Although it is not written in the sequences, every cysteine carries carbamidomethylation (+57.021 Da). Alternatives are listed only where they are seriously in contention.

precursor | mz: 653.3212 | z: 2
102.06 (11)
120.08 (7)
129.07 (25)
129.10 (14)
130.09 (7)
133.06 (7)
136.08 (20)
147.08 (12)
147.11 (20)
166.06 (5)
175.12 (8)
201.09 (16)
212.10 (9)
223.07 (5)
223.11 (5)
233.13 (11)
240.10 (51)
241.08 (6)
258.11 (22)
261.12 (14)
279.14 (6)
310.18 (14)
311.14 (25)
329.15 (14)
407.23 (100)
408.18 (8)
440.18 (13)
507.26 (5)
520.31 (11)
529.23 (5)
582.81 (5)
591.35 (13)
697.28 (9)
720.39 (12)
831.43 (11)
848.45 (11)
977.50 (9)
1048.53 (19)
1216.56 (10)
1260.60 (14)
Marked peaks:
147.11,y1
310.18,y2
407.23,y3
520.31,y4
591.35,y5
720.39,y6
848.45,y7
977.50,y8
1048.53,y9
258.11,b2
329.15,b3
129.10,y1-H2O
130.09,y1-NH3
831.43,y7-NH3
240.10,b2-H2O
311.14,b3-H2O
440.18,b4-H2O
697.28,b6-H2O
102.06,a1
201.09,int AE
233.13,int PY-CO
261.12,int PY
136.08,imm Y
Call: EQAEQEALPYK
Reliability: confident, 99%
Modifications: none
Calculated monoisotopic mass: 1304.6248 Da
Precursor mass error: +2.3 ppm
Bonds covered: 9 of 10
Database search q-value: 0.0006
Protein match: Nuclear movement protein nudC (SMACR_05775, A0A8S8ZL94)
Species: Sordaria macrospora
Measured neutral mass: 1304.628 Da
Order taken from the database: E1-Q2

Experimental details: The sample is from Sordaria macrospora. For digestion, trypsin was used. The mass spectrometer used for acquisition was Q Exactive HF. The software merged each recognised isotope cluster into one peak at charge 1.